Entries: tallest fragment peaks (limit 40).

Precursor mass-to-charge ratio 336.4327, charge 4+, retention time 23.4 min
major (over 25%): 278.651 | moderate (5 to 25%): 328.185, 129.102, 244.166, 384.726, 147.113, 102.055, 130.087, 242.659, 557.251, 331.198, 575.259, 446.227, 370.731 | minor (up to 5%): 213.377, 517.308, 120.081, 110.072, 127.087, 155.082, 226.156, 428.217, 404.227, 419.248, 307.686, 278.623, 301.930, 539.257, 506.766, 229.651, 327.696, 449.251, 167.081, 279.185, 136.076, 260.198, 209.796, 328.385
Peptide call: RRAGDVLEDSPK
Confidence in the match: confident
Calculated mass: 1341.7001 Da
Mass error: +1.2 ppm
Explained intensity: 79%
Bonds covered: 7 of 11
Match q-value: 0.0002
From protein: Hepatoma-derived growth factor (Hdgf, P51859)
Order not fixed by the main ion series: R1-D5
Peak annotations: 102.055 (imm E), 129.102 (y1-H2O), 130.087 (y1-NH3), 147.113 (y1), 226.156 (y2-H2O), 244.166 (y2), 278.651 (b5++), 328.185 (b6++), 331.198 (y3), 384.726 (b7++), 428.217 (y4-H2O), 446.227 (y4), 449.251 (b8++), 506.766 (b9++), 557.251 (y5-H2O), 575.259 (y5)

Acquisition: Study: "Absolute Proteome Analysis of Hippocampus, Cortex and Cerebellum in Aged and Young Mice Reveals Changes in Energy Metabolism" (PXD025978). This sample is of Mus musculus origin. Sample details: strain: C57BL/10J; extract: SDS lysate, MED FASP LysC and trypsin digest. Digestion protease: trypsin. Spectra were recorded on Q Exactive HF using HCD fragmentation.